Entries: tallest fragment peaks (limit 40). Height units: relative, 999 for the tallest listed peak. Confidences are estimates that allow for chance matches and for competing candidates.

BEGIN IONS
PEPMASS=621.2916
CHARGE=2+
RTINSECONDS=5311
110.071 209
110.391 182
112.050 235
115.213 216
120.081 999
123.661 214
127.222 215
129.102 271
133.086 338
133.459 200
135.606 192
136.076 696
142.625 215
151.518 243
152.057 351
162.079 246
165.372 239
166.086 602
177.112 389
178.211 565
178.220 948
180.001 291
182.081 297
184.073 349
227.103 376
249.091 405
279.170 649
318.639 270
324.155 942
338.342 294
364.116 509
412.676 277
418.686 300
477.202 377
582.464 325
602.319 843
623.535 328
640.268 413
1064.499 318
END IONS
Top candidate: M(+15.99)TDLYPPELF
Est. probability: 99%
Modifications: oxidation on M1 | Calculated monoisotopic mass: 1240.5686 Da | Precursor mass error: +0.1 ppm | Cleavages seen: 6 of 9 | Source protein: Surfeit locus protein 2 (SURF2, Q15527) | Location: 167-176 | Protein's organism: Homo sapiens | Residues the ladder does not order: M1-T2, P6-E8
Marked peaks: 120.08 [immonium F]; 324.16 [PPE internal]; 602.32 [y5]; 136.08 [immonium Y]; 279.17 [y2]; 166.09 [y1]; 364.12 [b3]; 640.27 [b5]; 249.09 [b2]; 477.20 [b4]

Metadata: The sample was prepared from Homo sapiens. Sample details: extract: HLA-I bound peptides (immunoprecipitation). Take into account that no protease digestion was applied to these peptides. Data were collected with HCD fragmentation on Orbitrap Fusion Lumos.